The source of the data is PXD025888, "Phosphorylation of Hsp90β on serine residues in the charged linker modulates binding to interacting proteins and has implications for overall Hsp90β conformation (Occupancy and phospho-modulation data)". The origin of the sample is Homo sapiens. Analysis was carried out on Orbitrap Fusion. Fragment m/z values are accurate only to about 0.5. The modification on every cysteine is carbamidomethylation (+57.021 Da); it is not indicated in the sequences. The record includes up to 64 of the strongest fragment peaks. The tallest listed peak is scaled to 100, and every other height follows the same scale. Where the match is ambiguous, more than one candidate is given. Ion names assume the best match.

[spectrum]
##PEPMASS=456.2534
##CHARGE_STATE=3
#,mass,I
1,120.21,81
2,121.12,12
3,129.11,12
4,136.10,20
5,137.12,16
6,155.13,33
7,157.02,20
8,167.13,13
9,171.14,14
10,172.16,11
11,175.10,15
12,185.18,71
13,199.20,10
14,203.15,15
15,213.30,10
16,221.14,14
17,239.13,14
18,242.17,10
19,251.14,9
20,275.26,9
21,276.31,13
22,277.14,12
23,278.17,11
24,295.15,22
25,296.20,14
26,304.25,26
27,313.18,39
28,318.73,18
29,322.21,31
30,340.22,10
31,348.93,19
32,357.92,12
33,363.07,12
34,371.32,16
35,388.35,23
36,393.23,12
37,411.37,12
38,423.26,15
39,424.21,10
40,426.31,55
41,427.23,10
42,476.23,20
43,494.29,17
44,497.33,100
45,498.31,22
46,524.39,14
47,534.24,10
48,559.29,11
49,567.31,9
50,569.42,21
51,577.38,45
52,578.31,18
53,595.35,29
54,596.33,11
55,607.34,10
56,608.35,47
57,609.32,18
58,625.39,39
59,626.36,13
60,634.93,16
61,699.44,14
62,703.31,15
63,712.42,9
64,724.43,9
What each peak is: [(120.21, "F immonium"), (167.13, "b(2)-H2O or y(1)-H2O"), (185.18, "y(1) or b(2)"), (295.15, "y(2)-H2O"), (304.25, "b(3)-H2O"), (313.18, "y(2)"), (322.21, "b(3)"), (423.26, "b(4)"), (426.31, "y(3)"), (427.23, "y(3) M+1"), (494.29, "b(5)"), (497.33, "y(4)"), (498.31, "y(4) M+1"), (595.35, "b(6)"), (596.33, "b(6) M+1"), (607.34, "y(5)-H2O"), (608.35, "y(5)-NH3"), (609.32, "y(5)-NH3 M+1"), (625.39, "y(5)"), (626.36, "y(5) M+1"), (724.43, "b(7)-H2O")]
Candidates, best first:
1) ALHTATFQALQR(+10) | secure, 99%
Mods: a heavy SILAC label on R12 | Calculated monoisotopic mass: 1365.7393 Da | Mass error: -0.6 ppm | Bonds covered: 8 of 11 | Species: Homo sapiens | Observed mass: 1365.738 Da